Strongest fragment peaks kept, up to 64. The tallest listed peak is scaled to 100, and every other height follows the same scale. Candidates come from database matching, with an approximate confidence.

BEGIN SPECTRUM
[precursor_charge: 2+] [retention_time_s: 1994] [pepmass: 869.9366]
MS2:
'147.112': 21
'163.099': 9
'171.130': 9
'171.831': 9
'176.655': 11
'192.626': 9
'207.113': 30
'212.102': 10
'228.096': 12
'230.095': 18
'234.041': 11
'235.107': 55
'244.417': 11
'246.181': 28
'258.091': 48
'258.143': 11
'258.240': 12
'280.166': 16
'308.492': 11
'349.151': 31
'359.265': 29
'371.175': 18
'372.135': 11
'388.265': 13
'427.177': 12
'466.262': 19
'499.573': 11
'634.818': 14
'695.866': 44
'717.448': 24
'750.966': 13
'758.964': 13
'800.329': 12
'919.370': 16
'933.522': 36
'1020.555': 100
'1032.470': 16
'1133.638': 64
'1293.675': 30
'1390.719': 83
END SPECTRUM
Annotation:
m/z 147.112: y1 +K
m/z 246.181: y2 +V
m/z 359.265: y3 +I
m/z 717.448: y7
m/z 933.522: y9 +SE
m/z 1020.555: y10 +S
m/z 1133.638: y11 +L
m/z 1293.675: y12 +C[+57.0215]
m/z 1390.719: y13 +P
m/z 695.866: y13^2
m/z 235.107: b2 +YA
m/z 349.151: b3 +N
m/z 207.113: a2
m/z 212.102: internal NP
m/z 230.095: internal PC[+57.0215]-CO
m/z 258.091: internal PC[+57.0215]
m/z 258.143: internal GSI
m/z 371.175: internal PC[+57.0215]L
m/z 372.135: internal NPC[+57.0215]
Likeliest peptide: YANPC[+57.0215]LSSETGSIIVK
Estimated probability: 99%
Mods: carbamidomethylation on C5 | Molecular formula: C75H123N19O26S | Calculated mass: 1737.8607 Da | Precursor mass error: -1.2 ppm | Explained intensity: 73% | Backbone bonds with an ion: 10 of 15 | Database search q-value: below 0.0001 | Neutral mass: 1737.859 Da | Order not fixed by the main ion series: Y1-A2, S8-E9, T10-I13

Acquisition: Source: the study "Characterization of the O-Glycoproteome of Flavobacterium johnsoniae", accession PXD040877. Organism of origin: Flavobacterium johnsoniae UW101. Experimental condition: strain: UW101; extract: SDS-PAGE gel bands, trypsin digest. The digest was prepared with trypsin. Measured on Orbitrap Fusion Lumos.